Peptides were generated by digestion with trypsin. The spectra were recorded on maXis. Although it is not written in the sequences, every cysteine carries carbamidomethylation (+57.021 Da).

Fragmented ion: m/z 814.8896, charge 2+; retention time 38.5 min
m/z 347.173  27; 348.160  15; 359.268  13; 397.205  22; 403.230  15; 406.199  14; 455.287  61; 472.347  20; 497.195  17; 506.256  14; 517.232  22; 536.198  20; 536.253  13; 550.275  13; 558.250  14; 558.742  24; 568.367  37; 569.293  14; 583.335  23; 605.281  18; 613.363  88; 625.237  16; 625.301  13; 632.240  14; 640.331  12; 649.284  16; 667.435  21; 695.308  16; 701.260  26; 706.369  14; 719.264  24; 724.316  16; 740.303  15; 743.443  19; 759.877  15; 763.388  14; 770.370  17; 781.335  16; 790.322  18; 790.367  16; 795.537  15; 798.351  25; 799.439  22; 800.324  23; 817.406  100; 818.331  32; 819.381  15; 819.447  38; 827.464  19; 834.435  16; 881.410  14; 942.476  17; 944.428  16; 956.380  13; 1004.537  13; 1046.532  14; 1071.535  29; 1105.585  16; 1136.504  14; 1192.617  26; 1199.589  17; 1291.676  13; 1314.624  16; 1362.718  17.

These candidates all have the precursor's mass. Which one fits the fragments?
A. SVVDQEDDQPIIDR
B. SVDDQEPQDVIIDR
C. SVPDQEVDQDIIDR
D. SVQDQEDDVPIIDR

D fits best.

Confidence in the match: firm
Fragment annotation: 403.230 [y3], 613.363 [y5], 827.464 [y7], 942.476 [y8], 1071.535 [y9], 1199.589 [y10], 1314.624 [y11], 558.250 [b5]